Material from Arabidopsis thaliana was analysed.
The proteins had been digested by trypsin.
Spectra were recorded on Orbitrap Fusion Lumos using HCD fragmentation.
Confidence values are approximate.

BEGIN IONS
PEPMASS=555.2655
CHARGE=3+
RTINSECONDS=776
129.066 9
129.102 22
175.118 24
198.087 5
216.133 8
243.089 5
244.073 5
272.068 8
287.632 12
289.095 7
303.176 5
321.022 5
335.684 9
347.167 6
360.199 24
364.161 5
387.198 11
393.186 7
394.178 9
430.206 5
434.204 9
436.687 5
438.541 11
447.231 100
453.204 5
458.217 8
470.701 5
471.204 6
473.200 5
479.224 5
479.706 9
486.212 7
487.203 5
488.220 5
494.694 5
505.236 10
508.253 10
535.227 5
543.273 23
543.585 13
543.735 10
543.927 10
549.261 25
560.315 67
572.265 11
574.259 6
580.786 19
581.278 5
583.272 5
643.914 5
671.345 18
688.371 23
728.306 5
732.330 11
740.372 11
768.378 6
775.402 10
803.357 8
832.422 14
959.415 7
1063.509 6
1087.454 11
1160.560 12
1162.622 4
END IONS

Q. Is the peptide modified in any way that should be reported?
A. Yes, it bears carbamidomethylation on C2.

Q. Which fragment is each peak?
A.
175.118: y(1)
303.176: y(2)
360.199: y(3)
447.231: y(4)
560.315: y(5)
688.371: y(6)
775.402: y(7)
832.422: y(8)
1063.509: y(11)
1160.560: y(12)
580.786: y(12)(2+)
289.095: b(2)
430.206: y(4)-NH3
671.345: y(6)-NH3
335.684: y(6)-H2O(2+)
572.265: y(12)-NH3(2+)
272.068: b(2)-NH3
486.212: b(4)-H2O
728.306: b(7)-NH3
364.161: b(7)-H2O(2+)
479.706: b(10)-H2O(2+)
543.735: b(11)-H2O(2+)
549.261: parent-H2O(3+)
216.133: internal SK
473.200: internal PSGSGS

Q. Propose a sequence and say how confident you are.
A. QC(+57.02)SKPSGSGSQLSGQR (0.99)

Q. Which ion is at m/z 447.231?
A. Assignment for m/z 447.231: y(4), i.e. the last 4 residues (SGQR), charge 1+.

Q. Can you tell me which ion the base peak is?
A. Peak at m/z 447.231, assigned y(4): the last 4 residues (SGQR), charge 1+.